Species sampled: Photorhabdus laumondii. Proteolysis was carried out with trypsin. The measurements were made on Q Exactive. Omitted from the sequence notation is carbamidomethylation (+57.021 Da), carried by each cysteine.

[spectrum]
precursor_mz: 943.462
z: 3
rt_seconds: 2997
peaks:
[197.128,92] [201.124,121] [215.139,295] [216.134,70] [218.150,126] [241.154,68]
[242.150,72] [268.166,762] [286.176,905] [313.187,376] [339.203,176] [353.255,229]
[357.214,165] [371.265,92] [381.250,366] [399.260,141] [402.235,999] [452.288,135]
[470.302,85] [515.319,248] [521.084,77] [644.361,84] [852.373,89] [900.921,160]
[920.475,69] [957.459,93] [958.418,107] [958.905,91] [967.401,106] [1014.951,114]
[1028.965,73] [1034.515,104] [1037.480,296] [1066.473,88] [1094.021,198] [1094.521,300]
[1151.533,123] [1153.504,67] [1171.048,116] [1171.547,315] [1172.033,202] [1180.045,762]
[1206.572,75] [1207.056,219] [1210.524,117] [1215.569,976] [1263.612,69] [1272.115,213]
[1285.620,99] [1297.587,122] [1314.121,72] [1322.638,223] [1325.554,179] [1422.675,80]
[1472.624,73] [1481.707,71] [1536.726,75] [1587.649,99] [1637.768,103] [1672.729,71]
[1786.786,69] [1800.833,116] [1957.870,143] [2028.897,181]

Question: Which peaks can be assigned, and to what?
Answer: 402.235 y_4 | 1215.569 y_21++ | 286.176 b_3 | 268.166 b_3-H2O | 1180.045 y_20++ | 313.187 internal-PSK | 381.250 b_4-H2O | 1171.547 y_20-H2O++ isotope | 1094.521 y_18++ isotope | 1037.480 y_17++ | 215.139 internal-LT | 515.319 y_5 | 1322.638 y_23++ | 1207.056 y_21-NH3++ | 1272.115 y_22++ | 1172.033 y_20-H2O++ 2nd isotope | 1094.021 y_18++ | 900.921 y_15++ | 399.260 b_4 | 452.288 b_5-H2O | 218.150 y_2 | 1151.533 y_19++ | 201.124 y_2-NH3 | 1171.048 y_20-H2O++ | 1800.833 y_15 | 1034.515 y_9 | 1637.768 y_14 | 1285.620 y_11 | 957.459 y_16++ | 197.128 internal-LT-H2O | 371.265 a_4 | 470.302 b_5 | 644.361 y_6 | 1422.675 y_12 | 1536.726 y_13 | 1028.965 y_17-NH3++ | 1314.121 y_23-NH3++ | 242.150 internal-IAG | 216.134 internal-SK | 920.475 y_8

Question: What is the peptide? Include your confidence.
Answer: ALTIAGDICIYTNHNHNFEELPSKA - secure

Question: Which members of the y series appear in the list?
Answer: y2, y4, y5, y6, y8, y9, y11, y12, y13, y14, y15, y16, y17, y18, y19, y20, y21, y22 and y23.

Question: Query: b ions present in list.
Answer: b3, b4 and b5.

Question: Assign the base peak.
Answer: That peak, m/z 402.235, is y_4: the last 4 residues (PSKA), charge 1+.

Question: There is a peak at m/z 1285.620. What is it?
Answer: m/z 1285.620 represents y_11, namely the last 11 residues (NHNFEELPSKA), charge 1+.